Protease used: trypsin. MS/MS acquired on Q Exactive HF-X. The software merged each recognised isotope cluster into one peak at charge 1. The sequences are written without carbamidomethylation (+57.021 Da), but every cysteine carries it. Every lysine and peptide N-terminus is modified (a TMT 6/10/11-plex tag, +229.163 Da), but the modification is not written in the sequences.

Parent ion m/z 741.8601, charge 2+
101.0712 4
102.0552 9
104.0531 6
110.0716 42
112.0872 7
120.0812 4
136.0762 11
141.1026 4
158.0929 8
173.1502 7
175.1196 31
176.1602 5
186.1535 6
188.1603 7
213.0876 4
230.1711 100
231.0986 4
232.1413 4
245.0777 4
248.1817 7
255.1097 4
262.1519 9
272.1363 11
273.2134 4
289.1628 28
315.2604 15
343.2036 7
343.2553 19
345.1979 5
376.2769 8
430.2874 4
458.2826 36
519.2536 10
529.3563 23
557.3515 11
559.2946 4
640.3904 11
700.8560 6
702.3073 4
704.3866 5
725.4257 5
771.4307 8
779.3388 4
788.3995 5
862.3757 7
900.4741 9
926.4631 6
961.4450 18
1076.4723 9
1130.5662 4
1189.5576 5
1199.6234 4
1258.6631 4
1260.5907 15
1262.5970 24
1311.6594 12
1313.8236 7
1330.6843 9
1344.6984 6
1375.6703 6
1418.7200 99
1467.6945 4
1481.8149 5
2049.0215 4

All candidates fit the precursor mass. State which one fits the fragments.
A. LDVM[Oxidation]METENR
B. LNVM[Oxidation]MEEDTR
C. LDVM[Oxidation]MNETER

Answer: A, LDVM[Oxidation]METENR. Match counts for b and y ions: 8 for A, 2 for B and 6 for C.

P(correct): 0.99
Fragment matches:
imm E	102.0552
imm M	104.0531
imm R-NH3	112.0872
y1-NH3	158.0929
y1	175.1196
tag ion	230.1711
y2-NH3	272.1363
y2	289.1628
a1	315.2604
b1	343.2553
a2	430.2874
b2	458.2826
y4	519.2536
a3	529.3563
b3	557.3515
b4-CH4SO	640.3904
b4	704.3866
b5-CH4SO	771.4307
y6	779.3388
y7-CH4SO	862.3757
b6-CH4SO	900.4741
y8-CH4SO	961.4450
y9-CH4SO	1076.4723
b8-CH4SO	1130.5662